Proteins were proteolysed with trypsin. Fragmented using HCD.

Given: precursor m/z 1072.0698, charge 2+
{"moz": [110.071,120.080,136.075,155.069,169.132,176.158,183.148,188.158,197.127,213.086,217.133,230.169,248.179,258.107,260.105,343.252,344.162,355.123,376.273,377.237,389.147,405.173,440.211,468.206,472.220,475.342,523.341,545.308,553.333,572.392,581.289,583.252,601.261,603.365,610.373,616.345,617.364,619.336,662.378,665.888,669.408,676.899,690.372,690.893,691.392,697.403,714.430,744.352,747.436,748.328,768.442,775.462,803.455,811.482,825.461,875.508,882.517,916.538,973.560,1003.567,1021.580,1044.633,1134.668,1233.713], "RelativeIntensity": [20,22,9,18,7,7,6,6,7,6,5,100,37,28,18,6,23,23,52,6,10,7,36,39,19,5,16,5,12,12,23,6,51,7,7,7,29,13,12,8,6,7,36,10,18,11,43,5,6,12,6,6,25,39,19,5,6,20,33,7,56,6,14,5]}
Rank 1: [+229.1629]-MQEFMILPVGASSFK[+229.1629] - 0.90
Modifications: a TMT 6/10/11-plex tag on the N-terminus and a TMT 6/10/11-plex tag on K15 | Calculated mass: 2142.1623 Da | Mass error: -17.4 ppm | Cleavages seen: 8 of 14 | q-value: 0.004 | Specificity: one end was not made by the enzyme
Fragment ions: 230.169 cleaved tag, 1021.580 y8, 376.273 y1, 120.080 immonium F, 825.461 y6, 523.341 y2, 1134.668 y9, 697.403 y4, 1003.567 y8-18, 610.373 y3, 768.442 y5